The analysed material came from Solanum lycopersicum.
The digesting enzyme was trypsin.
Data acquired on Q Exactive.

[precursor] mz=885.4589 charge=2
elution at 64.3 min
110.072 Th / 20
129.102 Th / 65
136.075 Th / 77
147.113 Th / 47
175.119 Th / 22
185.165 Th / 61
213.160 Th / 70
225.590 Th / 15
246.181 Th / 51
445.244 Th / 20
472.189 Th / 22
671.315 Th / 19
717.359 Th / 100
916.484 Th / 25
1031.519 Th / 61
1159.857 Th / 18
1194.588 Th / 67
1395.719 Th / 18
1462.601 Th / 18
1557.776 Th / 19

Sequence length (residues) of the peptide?
Number of residues: 15.

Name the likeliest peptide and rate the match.
1) LVYSLYDAKPC[Carbamidomethyl]VDVK	high

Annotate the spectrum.
717.359 y6+ | 136.075 Imm-Y | 213.160 b2+ | 1194.588 y10+ | 129.102 y1-H2O+ | 1031.519 y9+ | 185.165 a2+ | 246.181 y2+ | 147.113 y1+ | 916.484 y8+ | 472.189 internal PC[Carbamidomethyl]VD | 445.244 b4-H2O+ | 1557.776 y13+

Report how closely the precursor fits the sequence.
The m/z calculates to 885.4608, so the error is -2.1 ppm.

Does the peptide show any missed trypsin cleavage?
No, none.